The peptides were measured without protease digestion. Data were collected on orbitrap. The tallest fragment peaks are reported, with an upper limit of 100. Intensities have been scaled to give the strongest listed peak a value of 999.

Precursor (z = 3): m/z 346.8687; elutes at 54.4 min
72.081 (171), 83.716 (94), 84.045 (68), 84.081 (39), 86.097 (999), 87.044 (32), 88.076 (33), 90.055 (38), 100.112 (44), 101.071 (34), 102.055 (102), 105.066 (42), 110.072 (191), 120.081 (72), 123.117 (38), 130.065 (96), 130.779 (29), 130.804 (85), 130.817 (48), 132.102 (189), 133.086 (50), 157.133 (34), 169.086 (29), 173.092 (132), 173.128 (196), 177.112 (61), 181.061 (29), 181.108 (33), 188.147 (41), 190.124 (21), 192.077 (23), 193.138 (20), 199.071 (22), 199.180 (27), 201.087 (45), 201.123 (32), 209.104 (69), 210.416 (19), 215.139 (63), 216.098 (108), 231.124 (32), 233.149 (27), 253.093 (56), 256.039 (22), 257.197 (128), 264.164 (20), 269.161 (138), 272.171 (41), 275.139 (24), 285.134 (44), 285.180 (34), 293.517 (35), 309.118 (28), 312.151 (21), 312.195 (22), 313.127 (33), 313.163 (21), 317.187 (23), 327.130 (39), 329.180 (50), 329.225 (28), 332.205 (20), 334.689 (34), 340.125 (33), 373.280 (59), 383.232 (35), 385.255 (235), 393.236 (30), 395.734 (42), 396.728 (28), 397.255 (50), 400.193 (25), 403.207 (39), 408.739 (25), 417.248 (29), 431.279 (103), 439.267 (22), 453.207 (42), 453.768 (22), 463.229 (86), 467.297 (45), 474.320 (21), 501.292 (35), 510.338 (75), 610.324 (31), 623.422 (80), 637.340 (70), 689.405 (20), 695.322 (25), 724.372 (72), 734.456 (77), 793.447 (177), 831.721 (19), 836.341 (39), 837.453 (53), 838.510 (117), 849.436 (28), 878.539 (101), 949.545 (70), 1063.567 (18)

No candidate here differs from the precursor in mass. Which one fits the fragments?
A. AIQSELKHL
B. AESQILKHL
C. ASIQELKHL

Pick B, AESQILKHL. b and y ions with a match: 4 for A, 7 for B and 4 for C.

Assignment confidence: 0.99
Fragment assignments:
immonium L/I	86.097
immonium H	110.072
y1	132.102
y2	269.161
a2	173.092
y7	838.510
immonium E	102.055
y5	623.422
y6-NH3	734.456
y4	510.338
y8-H2O	949.545
immonium E-H2O	84.045
y3	397.255
internal SQI	329.180
b2	201.087
immonium K-NH3	84.081
immonium Q	101.071